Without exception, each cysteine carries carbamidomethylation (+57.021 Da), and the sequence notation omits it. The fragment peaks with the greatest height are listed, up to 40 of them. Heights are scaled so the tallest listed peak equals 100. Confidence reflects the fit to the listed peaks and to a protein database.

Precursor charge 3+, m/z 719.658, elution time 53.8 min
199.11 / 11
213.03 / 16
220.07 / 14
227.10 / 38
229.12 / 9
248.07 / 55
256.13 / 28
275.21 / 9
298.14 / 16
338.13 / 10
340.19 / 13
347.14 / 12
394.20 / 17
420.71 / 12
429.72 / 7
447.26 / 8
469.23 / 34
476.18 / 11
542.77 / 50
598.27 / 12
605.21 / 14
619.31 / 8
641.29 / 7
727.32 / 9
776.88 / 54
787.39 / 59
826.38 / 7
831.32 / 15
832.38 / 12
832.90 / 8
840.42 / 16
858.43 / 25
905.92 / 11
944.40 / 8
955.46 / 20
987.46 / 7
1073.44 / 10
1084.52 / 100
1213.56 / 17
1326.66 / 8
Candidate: SCVEEPELEPEAPAGDGDKK
P(correct): 99%
PTMs: only the fixed ones
Chemical formula: C89H141N23O37S
Explained intensity: 90%
Annotated peaks:
199.11  int EP-CO
220.07  a2
227.10  int EP
229.12  int VE
248.07  b2
275.21  y2
298.14  int PEA
340.19  int PEL
347.14  b3
394.20  y8++
420.71  y9-H2O++
429.72  y9++
447.26  y4
469.23  int EPEL
476.18  b4
542.77  y11++
598.27  y12-H2O++
605.21  b5
619.31  y6
776.88  y15++
787.39  y8
831.32  b7
832.38  y16-H2O++
832.90  y16-NH3++
840.42  y9-H2O
858.43  y9
905.92  y17++
944.40  b8
955.46  y18++
987.46  y10
1073.44  b9
1084.52  y11
1213.56  y12
1326.66  y13

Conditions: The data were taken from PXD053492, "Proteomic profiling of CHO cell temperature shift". The analysed material came from Cricetulus griseus. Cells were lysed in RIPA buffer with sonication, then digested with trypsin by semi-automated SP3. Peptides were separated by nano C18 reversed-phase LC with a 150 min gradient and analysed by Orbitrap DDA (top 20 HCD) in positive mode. Sample details: strain: CHO-K1 (monoclonal antibody producing); material: cells; medium: SFM-II; treatment: 37 °C (no shift). Enzyme: trypsin. Note that the data were acquired on Orbitrap Eclipse with HCD fragmentation.